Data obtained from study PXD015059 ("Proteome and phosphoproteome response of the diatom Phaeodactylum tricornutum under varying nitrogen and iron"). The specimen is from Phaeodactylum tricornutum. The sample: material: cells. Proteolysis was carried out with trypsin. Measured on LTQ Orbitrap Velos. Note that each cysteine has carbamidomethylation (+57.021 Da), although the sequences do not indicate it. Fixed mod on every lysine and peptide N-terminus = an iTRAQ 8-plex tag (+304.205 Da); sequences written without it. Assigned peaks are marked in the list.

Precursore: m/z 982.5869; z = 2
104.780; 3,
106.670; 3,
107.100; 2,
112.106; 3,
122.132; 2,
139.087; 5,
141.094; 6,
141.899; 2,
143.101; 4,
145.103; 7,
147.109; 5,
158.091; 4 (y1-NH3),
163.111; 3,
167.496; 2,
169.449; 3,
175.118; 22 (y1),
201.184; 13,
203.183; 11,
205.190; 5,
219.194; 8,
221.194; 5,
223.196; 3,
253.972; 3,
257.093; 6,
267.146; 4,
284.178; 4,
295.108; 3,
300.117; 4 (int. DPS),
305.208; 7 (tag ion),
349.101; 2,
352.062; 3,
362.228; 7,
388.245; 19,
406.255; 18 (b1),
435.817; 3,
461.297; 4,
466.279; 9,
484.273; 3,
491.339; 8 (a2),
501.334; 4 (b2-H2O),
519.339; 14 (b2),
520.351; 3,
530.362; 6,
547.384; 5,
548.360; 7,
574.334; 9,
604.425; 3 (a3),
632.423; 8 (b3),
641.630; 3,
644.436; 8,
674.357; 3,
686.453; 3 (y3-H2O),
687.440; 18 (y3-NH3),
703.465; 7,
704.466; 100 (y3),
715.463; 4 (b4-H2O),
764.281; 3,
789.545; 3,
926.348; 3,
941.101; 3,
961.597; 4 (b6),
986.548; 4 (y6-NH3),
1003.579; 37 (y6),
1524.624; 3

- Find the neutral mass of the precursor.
  1963.159 Da, found by subtracting 1.00728 from the m/z and multiplying the difference by 2.

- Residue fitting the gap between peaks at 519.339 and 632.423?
  Gap: 113.084 | Match: leucine or isoleucine (L/I) | Residue mass: 113.084

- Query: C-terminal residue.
  That is arginine (R).

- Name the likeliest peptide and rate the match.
  TLLTLDPSDPKR
Reliability: high

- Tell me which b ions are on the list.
  b1, b2, b3 and b6.

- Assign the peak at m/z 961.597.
  m/z 961.597 is identified as b6, representing the first 6 residues (TLLTLD), charge 1+.

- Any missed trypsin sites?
  Missed cleavages: 1; C-terminal to K11.